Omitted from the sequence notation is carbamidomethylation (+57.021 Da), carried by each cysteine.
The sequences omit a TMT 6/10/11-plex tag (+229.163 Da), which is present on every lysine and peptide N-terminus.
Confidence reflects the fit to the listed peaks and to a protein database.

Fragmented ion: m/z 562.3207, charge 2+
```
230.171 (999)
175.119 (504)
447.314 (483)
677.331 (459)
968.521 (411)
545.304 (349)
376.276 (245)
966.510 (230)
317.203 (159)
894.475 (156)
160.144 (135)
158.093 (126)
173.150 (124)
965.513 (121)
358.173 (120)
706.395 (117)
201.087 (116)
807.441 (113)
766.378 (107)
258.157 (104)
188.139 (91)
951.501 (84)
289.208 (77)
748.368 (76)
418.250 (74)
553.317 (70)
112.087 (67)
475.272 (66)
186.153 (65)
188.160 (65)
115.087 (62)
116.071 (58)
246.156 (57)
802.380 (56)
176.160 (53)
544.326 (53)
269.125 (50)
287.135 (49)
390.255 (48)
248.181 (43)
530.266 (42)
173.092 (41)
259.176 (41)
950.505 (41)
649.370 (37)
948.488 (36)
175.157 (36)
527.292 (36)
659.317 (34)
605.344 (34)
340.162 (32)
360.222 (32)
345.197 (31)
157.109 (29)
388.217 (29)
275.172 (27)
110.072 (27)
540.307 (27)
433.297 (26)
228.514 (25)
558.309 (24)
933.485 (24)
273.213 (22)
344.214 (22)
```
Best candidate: STGSDAK (fairly high, 95%)
Modified residues: only the fixed ones | Error: -1.6 ppm | Explained intensity: 43% | Backbone bonds with an ion: 5 of 6 | Protein: Phosphatidylinositol 4,5-bisphosphate-binding protein SLM1 (SLM1, P40485) | Residues: 536-542 | Species: Saccharomyces cerevisiae | Precursor neutral mass: 1122.627 Da | Stretches of unproven order: S4-D5
Peaks accounted for:
intact tag 230.171
a1 289.208
b1 317.203
y1 376.276
a2 390.255
b2 418.250
y2 447.314
b3 475.272
y3-H2O 544.326
prec-H2O++ 553.317
y4 649.370
b5-H2O 659.317
b5 677.331
y5 706.395
b6 748.368
y6 807.441

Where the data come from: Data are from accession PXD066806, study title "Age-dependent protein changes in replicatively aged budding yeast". The sample was prepared from Saccharomyces cerevisiae. The sample: strain: BY4743 (diploid); material: isolated nuclei. The digesting enzyme was trypsin. Acquisition was done on Q Exactive.